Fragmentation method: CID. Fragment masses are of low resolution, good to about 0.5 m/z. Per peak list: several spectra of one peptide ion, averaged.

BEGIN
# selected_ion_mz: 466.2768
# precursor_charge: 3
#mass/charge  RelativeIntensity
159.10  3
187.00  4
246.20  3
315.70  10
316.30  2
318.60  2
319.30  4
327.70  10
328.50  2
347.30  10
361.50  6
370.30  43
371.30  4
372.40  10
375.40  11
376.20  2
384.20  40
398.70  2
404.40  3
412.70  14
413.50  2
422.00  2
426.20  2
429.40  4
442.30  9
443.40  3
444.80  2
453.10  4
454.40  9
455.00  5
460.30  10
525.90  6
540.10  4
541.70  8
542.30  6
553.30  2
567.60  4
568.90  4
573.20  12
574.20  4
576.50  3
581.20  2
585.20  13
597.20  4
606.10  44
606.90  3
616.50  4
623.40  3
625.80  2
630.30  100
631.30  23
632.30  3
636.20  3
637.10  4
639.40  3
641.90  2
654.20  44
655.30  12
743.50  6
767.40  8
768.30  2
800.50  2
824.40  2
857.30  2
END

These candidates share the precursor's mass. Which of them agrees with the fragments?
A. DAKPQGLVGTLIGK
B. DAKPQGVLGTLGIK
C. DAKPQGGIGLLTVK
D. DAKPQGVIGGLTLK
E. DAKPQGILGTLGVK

C: DAKPQGGIGLLTVK.

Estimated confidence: 0.99
Fragment assignments: y6 = 630.30, y12++ = 606.10, b7 = 654.20, b8++ = 384.20, y6 isotope = 631.30, b9++ = 412.70, y5 = 573.20, b7 isotope = 655.30, b8-H2O++ = 375.40, y3 = 347.30, y6++ = 315.70, y4 = 460.30, b7++ = 327.70, y7++ = 372.40, y4-H2O = 442.30, y11++ = 541.70, b8 = 767.40, b11++ = 525.90, y7 = 743.50, b2 = 187.00, y9++ = 429.40, y5 isotope = 574.20, a2 = 159.10, y2 = 246.20, y4-H2O isotope = 443.40, b12++ = 576.50, b9 = 824.40, b8 isotope = 768.30, y8 = 800.50